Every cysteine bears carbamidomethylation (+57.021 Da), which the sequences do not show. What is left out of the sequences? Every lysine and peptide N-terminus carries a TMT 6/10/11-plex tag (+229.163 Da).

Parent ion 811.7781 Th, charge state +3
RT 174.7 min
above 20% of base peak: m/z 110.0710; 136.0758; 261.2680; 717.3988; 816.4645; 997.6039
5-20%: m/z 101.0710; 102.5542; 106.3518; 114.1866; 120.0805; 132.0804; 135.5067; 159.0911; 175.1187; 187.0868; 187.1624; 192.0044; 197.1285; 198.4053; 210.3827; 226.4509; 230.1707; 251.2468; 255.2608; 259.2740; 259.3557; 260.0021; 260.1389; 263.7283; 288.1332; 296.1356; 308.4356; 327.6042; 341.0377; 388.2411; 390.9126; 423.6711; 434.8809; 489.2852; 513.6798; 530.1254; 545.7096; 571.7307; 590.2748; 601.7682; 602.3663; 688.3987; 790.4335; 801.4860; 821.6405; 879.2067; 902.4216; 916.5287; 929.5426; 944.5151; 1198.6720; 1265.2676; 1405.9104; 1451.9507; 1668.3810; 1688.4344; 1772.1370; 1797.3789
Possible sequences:
#1 SATIDVQQYSNPVITIEGIR 0.99
Elemental formula: C104[13C]4H178N27[15N]O35
Cleavages seen: 11 of 19
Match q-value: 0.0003
Source protein: Uncharacterized protein (MGAL_10B032120, A0A8B6CYA5)
Location: 813-832
Organism: Mytilus galloprovincialis
Stretches of unproven order: S1-A2, Q8-Y9, S10-N11, P12-V13, T15-I19
Labelled peaks: imm(Q) 101.0710; imm(Y) 136.0758; y1+ 175.1187; whole tag 230.1707; b2+ 388.2411; b3+ 489.2852; b4+ 602.3663; y6+ 688.3987; b5+ 717.3988; y7+ 801.4860; b6+ 816.4645; a7+ 916.5287; b7+ 944.5151; y9+ 997.6039; y11+ 1198.6720

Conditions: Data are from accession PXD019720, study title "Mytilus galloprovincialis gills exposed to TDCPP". The biological material was derived from Mytilus galloprovincialis. Recorded for this sample: run type: fraction series; material: gills; mixed conditions: control, solvent control (acetone) and TDCPP 10 µg/L at 7 and 28 days; extract: high pH reversed-phase peptide fraction; fraction: fraction 5. The enzyme used for digestion was trypsin. Measurements were performed with LTQ Orbitrap Elite as the instrument.